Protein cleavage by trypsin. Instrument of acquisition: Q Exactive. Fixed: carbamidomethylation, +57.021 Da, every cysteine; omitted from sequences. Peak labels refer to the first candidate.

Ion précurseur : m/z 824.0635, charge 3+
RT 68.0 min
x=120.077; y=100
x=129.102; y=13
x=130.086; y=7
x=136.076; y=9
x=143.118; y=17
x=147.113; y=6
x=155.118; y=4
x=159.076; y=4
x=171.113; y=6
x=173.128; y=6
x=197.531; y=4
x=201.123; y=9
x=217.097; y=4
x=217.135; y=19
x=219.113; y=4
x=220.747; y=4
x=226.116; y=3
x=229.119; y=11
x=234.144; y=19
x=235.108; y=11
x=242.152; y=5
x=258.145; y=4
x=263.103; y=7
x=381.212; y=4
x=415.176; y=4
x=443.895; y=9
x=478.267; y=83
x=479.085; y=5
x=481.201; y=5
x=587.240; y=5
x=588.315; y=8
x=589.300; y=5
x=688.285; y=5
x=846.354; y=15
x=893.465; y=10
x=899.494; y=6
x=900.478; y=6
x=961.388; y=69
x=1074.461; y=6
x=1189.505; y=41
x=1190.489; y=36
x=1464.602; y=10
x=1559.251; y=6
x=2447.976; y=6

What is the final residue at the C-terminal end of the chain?
K, that is, lysine.

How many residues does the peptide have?
23 residues long.

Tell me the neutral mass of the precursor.
Multiplying (m/z − 1.00728) by 3 gives a neutral mass of 2469.169 Da.

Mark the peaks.
mz,ion
147.113,y1 +K
234.144,y2 +S
381.212,y3 +F
478.267,y4 +P
893.465,y8
587.240,b5
688.285,b6 +T
846.354,b8 +SA
961.388,b9 +D
481.201,b9++
1074.461,b10 +I
1189.505,b11 +D
1464.602,b14 +FAG
129.102,y1-H2O
130.086,y1-NH3
588.315,y5-H2O
589.300,y5-NH3
415.176,b8-NH3++
159.076,a2
143.118,int. GL-CO
171.113,int. GL
173.128,int. LS-CO
201.123,int. LS
217.097,int. FS-H2O
219.113,int. FA
226.116,int. QP
229.119,int. DI
235.108,int. FS
242.152,int. IQ
258.145,int. GLS
263.103,int. DF

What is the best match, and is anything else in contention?
DARDETSADIDFAGLSSIQPFSK
Assignment confidence: 99%